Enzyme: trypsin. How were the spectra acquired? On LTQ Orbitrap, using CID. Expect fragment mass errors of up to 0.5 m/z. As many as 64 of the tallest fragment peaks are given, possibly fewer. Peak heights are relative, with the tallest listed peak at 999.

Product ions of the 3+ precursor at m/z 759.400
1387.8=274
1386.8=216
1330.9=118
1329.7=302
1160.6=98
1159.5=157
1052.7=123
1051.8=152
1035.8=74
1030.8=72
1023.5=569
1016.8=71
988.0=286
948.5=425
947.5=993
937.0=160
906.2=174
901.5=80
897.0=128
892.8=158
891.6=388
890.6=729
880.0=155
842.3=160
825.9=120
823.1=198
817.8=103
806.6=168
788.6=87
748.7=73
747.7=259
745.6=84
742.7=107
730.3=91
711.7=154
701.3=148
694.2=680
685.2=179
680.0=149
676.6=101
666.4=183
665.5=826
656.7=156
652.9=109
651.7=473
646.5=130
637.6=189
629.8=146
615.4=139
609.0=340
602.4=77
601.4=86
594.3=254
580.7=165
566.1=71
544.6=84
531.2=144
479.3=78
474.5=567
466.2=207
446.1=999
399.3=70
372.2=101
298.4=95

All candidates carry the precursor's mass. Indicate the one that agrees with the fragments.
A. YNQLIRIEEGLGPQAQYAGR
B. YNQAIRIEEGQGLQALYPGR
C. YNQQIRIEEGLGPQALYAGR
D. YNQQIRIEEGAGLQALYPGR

A - YNQLIRIEEGLGPQAQYAGR.

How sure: 99%
Fragment matches:
ion	m/z
y8++	446.1
y9	947.5
y6 or b11++	665.5
y8	890.6
b12++	694.2
b18++	1023.5
y9++	474.5
y9 M+1	948.5
y8 M+1	891.6
b10++	609.0
b11	1329.7
b17++	988.0
y5	594.3
b12	1386.8
y4	466.2
y15++	823.1
b16++	906.2
b14++	806.6
b15++	842.3
b9	1159.5
y16++	880.0
b19++	1051.8
y10++	531.2
b16-H2O++	897.0
b11 M+1	1330.9
b13++	742.7
b9 M+1	1160.6
b6	788.6
b7	901.5
b8	1030.8